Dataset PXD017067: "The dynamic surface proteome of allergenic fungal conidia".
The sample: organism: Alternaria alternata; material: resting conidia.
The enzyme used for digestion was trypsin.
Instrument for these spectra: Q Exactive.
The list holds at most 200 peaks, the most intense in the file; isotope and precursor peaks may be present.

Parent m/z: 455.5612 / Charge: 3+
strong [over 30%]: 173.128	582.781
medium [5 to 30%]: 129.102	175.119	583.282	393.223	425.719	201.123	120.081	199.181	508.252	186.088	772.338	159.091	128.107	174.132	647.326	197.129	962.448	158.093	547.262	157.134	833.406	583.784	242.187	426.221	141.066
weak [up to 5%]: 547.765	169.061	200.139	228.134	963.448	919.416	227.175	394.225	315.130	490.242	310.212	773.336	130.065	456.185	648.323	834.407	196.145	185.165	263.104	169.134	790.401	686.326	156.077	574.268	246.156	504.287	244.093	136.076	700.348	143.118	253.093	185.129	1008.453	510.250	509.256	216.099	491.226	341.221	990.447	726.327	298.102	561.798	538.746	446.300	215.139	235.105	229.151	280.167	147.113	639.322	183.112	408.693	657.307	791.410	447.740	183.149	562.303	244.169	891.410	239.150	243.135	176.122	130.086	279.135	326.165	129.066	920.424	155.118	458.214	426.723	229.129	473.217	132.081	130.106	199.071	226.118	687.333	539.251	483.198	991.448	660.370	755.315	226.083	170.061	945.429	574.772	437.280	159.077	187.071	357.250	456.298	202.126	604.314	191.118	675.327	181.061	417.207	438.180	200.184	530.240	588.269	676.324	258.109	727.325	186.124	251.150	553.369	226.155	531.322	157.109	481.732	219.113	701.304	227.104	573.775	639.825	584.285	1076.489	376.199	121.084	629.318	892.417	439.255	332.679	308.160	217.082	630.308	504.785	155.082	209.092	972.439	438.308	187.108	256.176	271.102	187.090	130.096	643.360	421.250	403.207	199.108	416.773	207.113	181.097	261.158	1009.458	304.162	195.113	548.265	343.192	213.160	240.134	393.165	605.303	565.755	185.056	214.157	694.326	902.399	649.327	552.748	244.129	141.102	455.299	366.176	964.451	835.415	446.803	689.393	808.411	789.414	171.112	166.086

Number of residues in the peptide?
Residue count: 11.

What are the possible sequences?
SLANEWRDFAR
Probability: 0.99

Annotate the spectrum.
imm. F = 120.081 | imm. F+i = 121.084 | y1-H2O = 157.109 | internal-LA-CO = 157.134 | y1-NH3 = 158.093 | imm. W = 159.091 | a2 = 173.128 | a2+i = 174.132 | y1 = 175.119 | y1+i = 176.122 | b2-H2O = 183.112 | internal-LA = 185.129 | internal-AN = 186.088 | internal-AN+i = 187.090 | internal-FA-CO = 191.118 | b2 = 201.123 | b2+i = 202.126 | internal-NE-CO = 216.099 | internal-FA = 219.113 | internal-NE-H2O = 226.083 | y2-NH3 = 229.129 | internal-DF-CO = 235.105 | internal-NE = 244.093 | a3 = 244.169 | y2 = 246.156 | internal-DF = 263.104 | internal-ANE = 315.130 | y5^2 = 332.679 | y3-NH3 = 376.199 | y3 = 393.223 | y3+i = 394.225 | y6-NH3^2 = 417.207 | y6^2 = 425.719 | y6^2+i = 426.221 | y6^2+2i = 426.723 | internal-WRD = 458.214 | y7-NH3^2 = 481.732 | y7^2 = 490.242 | y4-NH3 = 491.226 | y4 = 508.252 | y4+i = 509.256 | y8-NH3^2 = 538.746 | y8-NH3^2+i = 539.251 | y8^2 = 547.262 | y8^2+i = 547.765 | y8^2+2i = 548.265 | y9-H2O^2 = 573.775 | y9-NH3^2 = 574.268 | y9-NH3^2+i = 574.772 | y9^2 = 582.781 | y9^2+i = 583.282 | y9^2+2i = 583.784 | y9^2+3i = 584.285 | y10^2 = 639.322 | y10^2+i = 639.825 | y5-NH3 = 647.326 | y6-NH3 = 833.406 | y6-NH3+i = 834.407 | y6-NH3+2i = 835.415 | y7-NH3 = 962.448 | y7-NH3+i = 963.448 | y7-NH3+2i = 964.451 | y8-NH3 = 1076.489

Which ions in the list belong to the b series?
b2.

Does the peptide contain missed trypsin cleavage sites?
Yes, 1: after R7.

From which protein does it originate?
NADP-dependent mannitol dehydrogenase (P0C0Y4, Alternaria alternata), residues 187 to 197 (other genes whose proteins hold it: 6).